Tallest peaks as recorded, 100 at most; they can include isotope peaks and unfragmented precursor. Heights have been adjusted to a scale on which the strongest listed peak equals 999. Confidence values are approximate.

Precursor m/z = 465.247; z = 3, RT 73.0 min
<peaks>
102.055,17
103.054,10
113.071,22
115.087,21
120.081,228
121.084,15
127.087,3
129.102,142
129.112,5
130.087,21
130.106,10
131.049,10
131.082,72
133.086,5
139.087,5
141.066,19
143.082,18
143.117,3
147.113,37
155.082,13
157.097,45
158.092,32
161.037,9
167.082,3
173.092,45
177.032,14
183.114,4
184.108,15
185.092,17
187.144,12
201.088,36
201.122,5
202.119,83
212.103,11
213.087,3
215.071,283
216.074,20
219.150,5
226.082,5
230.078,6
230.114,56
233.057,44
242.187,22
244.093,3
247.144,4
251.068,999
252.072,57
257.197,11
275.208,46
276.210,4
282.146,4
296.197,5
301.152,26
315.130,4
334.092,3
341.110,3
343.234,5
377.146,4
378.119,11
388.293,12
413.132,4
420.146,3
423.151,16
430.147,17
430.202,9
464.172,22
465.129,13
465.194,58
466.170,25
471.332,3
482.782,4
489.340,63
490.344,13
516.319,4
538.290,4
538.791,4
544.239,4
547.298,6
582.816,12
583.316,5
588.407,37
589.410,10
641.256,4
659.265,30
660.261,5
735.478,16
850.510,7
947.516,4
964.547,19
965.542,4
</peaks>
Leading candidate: [Carbamidomethyl]-TAAENDFVTLKK, likely, 70%
Peaks accounted for:
mz,ion
120.081,imm F
129.102,y1-H2O
202.119,a2
131.082,a1
489.340,y4
230.114,b2
275.208,y2
147.113,y1
588.407,y5
659.265,b6
301.152,b3
130.087,y1-NH3
964.547,y8
102.055,imm E
735.478,y6
121.084,imm F iso1
490.344,y4 iso1
582.816,y10^2
388.293,y3
212.103,b2-H2O
257.197,y2-H2O
130.106,y1-H2O iso1
589.410,y5 iso1
850.510,y7
547.298,y9^2
343.234,int. TLK
583.316,y10^2 iso1
315.130,int. AEN
965.542,y8 iso1
377.146,int. NDF
276.210,y2 iso1
538.290,y9-H2O^2
947.516,y8-NH3
482.782,y8^2
538.791,y9-H2O^2 iso1
544.239,b5
641.256,b6-H2O
471.332,y4-H2O

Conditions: Material from Homo sapiens was analysed. Conditions of this sample: material: skin stratum corneum (tape strip); clinical group: normal skin. The proteins had been digested by trypsin. Data were collected with HCD fragmentation on Q Exactive.